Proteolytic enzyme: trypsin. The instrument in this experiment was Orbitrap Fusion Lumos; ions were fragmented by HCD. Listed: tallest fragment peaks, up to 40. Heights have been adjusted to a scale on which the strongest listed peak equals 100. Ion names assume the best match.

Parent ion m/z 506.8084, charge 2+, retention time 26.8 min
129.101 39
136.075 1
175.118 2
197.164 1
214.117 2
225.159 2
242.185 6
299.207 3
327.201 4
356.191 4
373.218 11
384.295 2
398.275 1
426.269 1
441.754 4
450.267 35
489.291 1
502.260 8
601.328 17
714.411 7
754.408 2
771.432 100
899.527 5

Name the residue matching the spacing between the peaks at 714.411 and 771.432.
With a residue mass of 57.021, glycine (G) matches the gap of 57.021.

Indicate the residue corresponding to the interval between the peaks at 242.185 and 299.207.
Gap: 57.022 | Match: glycine (G) | Residue mass: 57.021

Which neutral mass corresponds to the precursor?
1011.602 Da, from (m/z − 1.00728) × 2.

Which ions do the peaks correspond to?
175.118: y1 | 225.159: b2-NH3 | 242.185: b2 | 299.207: b3 | 356.191: y3-NH3 | 373.218: y3 | 398.275: internal KGLV | 441.754: y8-NH3²⁺ | 450.267: y8²⁺ | 502.260: y4 | 601.328: y5 | 714.411: y6 | 754.408: y7-NH3 | 771.432: y7 | 899.527: y8

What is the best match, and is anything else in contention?
IKGLVQ[+0.9840]PTR [high]

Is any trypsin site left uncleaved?
Count: 1. Location: after K2.

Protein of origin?
Glutathione S-transferase class-mu 26 kDa isozyme (P08515, Schistosoma japonicum), residues 10 to 18.